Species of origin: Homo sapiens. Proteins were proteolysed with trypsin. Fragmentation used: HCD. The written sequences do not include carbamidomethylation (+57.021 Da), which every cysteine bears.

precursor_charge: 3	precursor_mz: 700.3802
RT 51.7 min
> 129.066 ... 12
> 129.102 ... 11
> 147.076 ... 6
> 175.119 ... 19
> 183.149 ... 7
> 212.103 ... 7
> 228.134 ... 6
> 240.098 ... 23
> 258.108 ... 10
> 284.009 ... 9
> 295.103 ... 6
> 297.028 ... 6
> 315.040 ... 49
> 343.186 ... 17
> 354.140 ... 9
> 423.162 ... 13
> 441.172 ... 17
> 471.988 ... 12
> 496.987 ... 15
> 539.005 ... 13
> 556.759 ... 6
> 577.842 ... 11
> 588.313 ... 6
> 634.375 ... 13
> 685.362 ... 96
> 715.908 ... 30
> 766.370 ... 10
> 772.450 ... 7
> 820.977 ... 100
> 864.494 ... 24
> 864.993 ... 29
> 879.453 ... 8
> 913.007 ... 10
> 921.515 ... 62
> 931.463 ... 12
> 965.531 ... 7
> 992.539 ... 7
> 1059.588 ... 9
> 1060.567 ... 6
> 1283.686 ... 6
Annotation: 175.119 is y1, 588.313 is y6, 685.362 is y7, 343.186 is y7^2, 634.375 is y12^2, 715.908 is y13^2, 772.450 is y14^2, 820.977 is y15^2, 864.494 is y16^2, 921.515 is y17^2, 258.108 is b2, 913.007 is y17-NH3^2, 240.098 is b2-H2O, 354.140 is b3-H2O, 441.172 is b4-H2O, 212.103 is internal PGG, 228.134 is internal GGI, 864.993 is y16^2 13C
Best hit: EQNSPIYISRIIPGGIADR
Reliability: 0.50
Other candidates: EQNSPIYISRIIPGGVAER, probability 0.50
The fragments do not clearly separate these candidates.
Neutral mass: 2098.119 Da